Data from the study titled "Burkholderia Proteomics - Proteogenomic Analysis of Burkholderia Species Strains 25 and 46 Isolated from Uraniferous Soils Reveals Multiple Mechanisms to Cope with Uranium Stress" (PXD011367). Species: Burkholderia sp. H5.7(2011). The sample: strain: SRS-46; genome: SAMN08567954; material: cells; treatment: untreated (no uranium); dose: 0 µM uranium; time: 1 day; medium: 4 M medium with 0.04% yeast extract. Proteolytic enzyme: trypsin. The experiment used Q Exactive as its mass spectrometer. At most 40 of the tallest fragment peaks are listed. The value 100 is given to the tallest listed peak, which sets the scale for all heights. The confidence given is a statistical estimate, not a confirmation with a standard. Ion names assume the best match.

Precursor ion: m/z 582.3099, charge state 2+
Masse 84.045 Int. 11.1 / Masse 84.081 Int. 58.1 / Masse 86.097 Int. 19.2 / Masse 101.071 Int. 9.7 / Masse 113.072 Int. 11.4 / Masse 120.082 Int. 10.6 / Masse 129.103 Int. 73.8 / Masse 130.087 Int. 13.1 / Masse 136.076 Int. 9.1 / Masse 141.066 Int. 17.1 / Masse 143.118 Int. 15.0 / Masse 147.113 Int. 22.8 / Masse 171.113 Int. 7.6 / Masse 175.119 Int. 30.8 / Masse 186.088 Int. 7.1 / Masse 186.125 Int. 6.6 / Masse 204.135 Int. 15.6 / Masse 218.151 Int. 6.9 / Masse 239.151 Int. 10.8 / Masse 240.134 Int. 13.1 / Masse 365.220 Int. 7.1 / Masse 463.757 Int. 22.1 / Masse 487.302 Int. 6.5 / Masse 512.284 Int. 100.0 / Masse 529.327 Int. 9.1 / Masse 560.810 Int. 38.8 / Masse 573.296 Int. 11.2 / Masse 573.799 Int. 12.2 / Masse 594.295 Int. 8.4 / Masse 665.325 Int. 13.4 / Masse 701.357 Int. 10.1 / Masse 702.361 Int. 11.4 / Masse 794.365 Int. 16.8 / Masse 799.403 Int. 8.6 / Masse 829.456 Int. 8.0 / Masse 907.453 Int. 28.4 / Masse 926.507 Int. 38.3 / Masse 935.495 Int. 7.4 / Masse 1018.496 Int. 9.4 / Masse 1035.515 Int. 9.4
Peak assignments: 147.113 [y1 +K] | 218.151 [y2 +A] | 365.220 [y3 +F] | 594.295 [y6 +GGD] | 665.325 [y7 +A] | 907.453 [y9 +VE(me)] | 1035.515 [y10 +Q] | 799.403 [b8] | 129.103 [y1-H2O] | 130.087 [y1-NH3] | 1018.496 [y10-NH3] | 239.151 [b2-H2O] | 240.134 [b2-NH3] | 573.296 [precursor-H2O++] | 573.799 [precursor-NH3++] | 186.088 [internal AGG] | 84.045 [Imm-Q-NH3] | 84.081 [Imm-K-NH3] | 101.071 [Imm-Q] | 120.082 [Imm-F]
Sequence: KQVE(me)AGGDFAK
Match probability: 60%